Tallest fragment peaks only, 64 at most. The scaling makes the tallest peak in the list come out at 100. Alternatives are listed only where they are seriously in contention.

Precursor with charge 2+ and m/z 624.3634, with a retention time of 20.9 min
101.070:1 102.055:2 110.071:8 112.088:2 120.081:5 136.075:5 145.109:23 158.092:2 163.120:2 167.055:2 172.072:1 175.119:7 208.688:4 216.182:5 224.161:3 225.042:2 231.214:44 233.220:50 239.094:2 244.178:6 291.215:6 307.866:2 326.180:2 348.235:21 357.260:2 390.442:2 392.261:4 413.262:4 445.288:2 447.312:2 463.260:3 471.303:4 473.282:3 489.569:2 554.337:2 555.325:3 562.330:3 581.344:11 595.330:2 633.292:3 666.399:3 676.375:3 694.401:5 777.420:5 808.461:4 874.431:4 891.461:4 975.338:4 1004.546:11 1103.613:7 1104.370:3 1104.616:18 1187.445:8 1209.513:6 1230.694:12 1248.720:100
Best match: [iTRAQ4plex]-VLNTNVDGK[iTRAQ4plex], high
Calculated mass: 1246.7125 Da
Precursor mass error: -0.2 ppm
Explained intensity: 23%
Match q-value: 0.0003
Precursor neutral mass: 1246.712 Da
Stretches of unproven order: none
Peak labels: cleaved tag = 145.109, y(2) = 348.235, y(8) = 1004.546, y(1) = 291.215, b(1) = 244.178, a(1) = 216.182, y(6) = 777.420, y(7)-NH3 = 874.431, b(3) = 471.303, y(7) = 891.461, b(4)-NH3 = 555.325, y(3) = 463.260, y(4) = 562.330, y(5) = 676.375, b(2) = 357.260, b(4)-H2O = 554.337

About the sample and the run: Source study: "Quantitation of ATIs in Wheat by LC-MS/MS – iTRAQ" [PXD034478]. The study's record names Triticum aestivum and Triticum turgidum subsp. durum. Amylase/trypsin inhibitors (ATIs) were silenced in common wheat (Bobwhite, by RNAi) and durum wheat (Svevo, by CRISPR-Cas9 editing), and controls and silenced lines were compared by several LC-MS/MS quantitation approaches. In this iTRAQ dataset each durum or common wheat repetition combined the control cultivar (two channels) and one silenced line (two channels) in a 4-plex, fractionated into 12 high-pH fractions. Sample conditions: material: wholemeal flour (grain); extract: total extractable protein (50% 1-propanol, Tris-HCl, DTT), tryptic peptides; itraq mix: control cultivar (114, 116) and ATI-silenced line (115, 117). Proteins were proteolysed with trypsin. Instrument used: Q Exactive HF.